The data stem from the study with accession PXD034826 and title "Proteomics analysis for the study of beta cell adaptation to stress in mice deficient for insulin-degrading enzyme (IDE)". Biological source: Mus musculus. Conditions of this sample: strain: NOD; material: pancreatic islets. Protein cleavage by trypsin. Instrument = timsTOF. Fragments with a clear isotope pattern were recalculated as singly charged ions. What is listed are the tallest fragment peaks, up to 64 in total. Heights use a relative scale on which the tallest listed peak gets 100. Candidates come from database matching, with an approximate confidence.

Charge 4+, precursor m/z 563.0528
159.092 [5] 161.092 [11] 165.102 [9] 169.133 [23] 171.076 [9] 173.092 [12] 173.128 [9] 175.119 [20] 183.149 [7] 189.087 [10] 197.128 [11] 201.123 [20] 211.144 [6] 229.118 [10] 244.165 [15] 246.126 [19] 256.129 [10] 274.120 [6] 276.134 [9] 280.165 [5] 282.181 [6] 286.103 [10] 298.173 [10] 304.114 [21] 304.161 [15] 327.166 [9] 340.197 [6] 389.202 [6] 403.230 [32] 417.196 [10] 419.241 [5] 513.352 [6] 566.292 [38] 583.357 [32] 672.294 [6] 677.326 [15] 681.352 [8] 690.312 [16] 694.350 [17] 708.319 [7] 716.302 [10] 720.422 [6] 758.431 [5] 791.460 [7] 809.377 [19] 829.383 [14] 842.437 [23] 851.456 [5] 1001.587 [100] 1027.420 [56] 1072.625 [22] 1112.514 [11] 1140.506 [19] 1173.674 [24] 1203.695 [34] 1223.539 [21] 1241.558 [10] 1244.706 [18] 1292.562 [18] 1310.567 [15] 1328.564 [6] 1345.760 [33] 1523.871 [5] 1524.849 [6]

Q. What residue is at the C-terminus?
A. Residue: lysine (K).

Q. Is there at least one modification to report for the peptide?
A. No, none.

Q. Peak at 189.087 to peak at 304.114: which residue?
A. The spacing comes out at 115.027. That corresponds to aspartate (D), residue mass 115.027.

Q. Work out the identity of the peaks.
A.
ion	m/z
y9	1001.59
y13	1345.76
y5	583.36
y11	1173.67
y10	1072.63
b3	304.11
y12	1244.71
b7-H2O	690.31
y2	244.17
a2	161.09
b3-H2O	286.10
b2	189.09
int(PVT)	298.17
b4	417.20
b2-H2O	171.08
b7	708.32
int(PNK)	340.20
a4	389.20
int(APL)	282.18
y15-NH3	1524.85
int(PVT-H2O)	280.17
y15-H2O	1523.87
int(PLAH)	419.24

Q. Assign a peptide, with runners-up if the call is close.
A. TSDIFGSPVTATAPLAHPNKPK
Assignment confidence: 0.99
Runners-up: n/a

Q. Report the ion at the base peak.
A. The identity of the m/z 1001.587 peak is y9: the last 9 residues (PLAHPNKPK), charge 1+.

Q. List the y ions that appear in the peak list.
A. y2, y5, y9, y10, y11, y12 and y13.

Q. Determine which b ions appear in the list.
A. b2, b3, b4 and b7.